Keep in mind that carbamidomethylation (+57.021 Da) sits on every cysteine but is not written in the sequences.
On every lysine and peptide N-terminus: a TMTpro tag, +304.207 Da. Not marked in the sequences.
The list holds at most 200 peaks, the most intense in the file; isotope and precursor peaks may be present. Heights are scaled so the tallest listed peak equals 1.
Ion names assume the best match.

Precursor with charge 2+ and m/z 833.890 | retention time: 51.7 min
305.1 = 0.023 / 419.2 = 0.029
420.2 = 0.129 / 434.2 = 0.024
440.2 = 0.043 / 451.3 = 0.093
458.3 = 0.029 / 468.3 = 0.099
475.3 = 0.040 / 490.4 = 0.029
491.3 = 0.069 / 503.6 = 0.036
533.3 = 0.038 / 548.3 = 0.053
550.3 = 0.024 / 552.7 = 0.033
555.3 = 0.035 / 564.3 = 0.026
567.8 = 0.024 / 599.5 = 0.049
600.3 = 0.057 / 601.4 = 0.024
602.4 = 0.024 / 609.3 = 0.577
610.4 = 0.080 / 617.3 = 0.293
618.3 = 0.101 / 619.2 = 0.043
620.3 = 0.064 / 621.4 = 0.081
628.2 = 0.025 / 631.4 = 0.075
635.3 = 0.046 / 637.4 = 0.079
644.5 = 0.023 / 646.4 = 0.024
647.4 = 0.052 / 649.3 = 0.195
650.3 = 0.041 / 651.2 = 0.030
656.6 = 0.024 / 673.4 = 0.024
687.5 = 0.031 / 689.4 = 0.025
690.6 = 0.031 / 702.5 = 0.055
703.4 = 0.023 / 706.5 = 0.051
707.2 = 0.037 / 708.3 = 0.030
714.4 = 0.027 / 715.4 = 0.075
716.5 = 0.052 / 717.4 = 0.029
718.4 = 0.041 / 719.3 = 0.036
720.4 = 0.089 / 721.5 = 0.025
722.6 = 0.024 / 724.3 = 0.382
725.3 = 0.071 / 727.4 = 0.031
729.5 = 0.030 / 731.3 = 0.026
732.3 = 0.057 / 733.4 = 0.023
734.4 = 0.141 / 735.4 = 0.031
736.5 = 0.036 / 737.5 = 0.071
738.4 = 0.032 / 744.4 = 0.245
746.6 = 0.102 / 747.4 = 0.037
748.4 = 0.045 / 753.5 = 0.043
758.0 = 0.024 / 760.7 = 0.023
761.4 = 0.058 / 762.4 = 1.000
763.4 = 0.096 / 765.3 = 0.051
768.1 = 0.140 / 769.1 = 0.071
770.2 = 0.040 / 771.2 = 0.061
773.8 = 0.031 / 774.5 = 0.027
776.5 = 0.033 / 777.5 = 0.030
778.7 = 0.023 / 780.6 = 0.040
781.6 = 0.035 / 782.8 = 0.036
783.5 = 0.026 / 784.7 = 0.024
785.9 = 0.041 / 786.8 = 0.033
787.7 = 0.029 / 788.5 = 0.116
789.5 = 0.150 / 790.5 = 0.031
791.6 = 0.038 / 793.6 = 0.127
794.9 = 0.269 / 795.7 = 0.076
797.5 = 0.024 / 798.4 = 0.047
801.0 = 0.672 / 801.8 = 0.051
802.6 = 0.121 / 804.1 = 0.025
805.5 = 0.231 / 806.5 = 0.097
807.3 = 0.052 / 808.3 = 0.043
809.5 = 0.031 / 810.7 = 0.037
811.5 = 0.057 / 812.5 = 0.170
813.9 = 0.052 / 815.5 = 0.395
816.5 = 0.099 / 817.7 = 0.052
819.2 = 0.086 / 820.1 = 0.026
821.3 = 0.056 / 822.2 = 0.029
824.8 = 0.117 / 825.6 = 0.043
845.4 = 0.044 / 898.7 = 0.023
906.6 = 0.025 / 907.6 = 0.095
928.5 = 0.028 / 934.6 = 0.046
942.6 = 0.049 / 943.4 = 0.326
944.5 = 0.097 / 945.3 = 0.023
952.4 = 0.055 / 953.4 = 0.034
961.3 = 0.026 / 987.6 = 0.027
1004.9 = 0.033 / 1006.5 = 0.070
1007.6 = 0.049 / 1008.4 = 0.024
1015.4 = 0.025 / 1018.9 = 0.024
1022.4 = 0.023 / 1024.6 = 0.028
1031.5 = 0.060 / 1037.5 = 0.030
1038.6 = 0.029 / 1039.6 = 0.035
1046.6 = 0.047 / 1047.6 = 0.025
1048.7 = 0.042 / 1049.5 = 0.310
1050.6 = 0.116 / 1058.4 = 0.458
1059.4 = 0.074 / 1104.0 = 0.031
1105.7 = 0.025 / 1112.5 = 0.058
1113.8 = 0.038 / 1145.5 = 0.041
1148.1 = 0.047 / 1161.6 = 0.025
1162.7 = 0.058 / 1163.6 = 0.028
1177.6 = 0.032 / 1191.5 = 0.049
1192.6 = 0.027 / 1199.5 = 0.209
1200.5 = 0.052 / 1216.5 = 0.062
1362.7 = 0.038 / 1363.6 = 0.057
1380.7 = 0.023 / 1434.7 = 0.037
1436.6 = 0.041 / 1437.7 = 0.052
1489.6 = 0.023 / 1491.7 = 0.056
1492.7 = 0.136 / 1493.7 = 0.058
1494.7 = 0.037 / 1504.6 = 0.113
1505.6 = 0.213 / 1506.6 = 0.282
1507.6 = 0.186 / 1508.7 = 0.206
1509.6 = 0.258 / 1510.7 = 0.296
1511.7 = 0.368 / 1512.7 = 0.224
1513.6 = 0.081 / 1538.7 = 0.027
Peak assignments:
451.3 → y3 +FER
609.3 → y5 +SA
724.3 → y6 +D
420.2 → y7²⁺ +D
952.4 → y8 +I
1112.5 → y9 +C
1199.5 → y10 +S
468.3 → b1 +Y
555.3 → b2 +S
715.4 → b3 +C
943.4 → b5 +ID
1058.4 → b6 +D
1145.5 → b7 +S
1216.5 → b8 +A
1363.6 → b9 +F
1492.7 → b10 +E
821.3 → y7-H2O
440.2 → a1
824.8 → precursor-H2O²⁺
610.4 → y5 M+1
725.3 → y6 M+1
822.2 → y7-H2O M+1
944.5 → b5 M+1
953.4 → y8 M+1
1059.4 → b6 M+1
1200.5 → y10 M+1
1493.7 → b10 M+1
Potential peptides:
* YSCIDDSAFER	0.99
Bond coverage: 10 of 10
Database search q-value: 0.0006

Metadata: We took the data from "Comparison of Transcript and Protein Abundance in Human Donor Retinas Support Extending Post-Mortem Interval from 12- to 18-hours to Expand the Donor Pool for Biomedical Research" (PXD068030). The sample material stems from Homo sapiens. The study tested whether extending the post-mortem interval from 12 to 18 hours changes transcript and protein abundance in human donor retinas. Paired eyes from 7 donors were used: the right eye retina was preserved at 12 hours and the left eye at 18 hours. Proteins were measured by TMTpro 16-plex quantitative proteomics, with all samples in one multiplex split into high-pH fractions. Recorded for this sample: material: retina (macular punch inferior to fovea); mixed in multiplex: post-mortem interval 12 h and 18 h, 7 donors; fraction: high pH fraction 20% acetonitrile. The proteins were cleaved with trypsin. Mass spectrometer Orbitrap Eclipse, fragmentation CID. Fragments were measured at unit resolution, so match them within 0.5 m/z.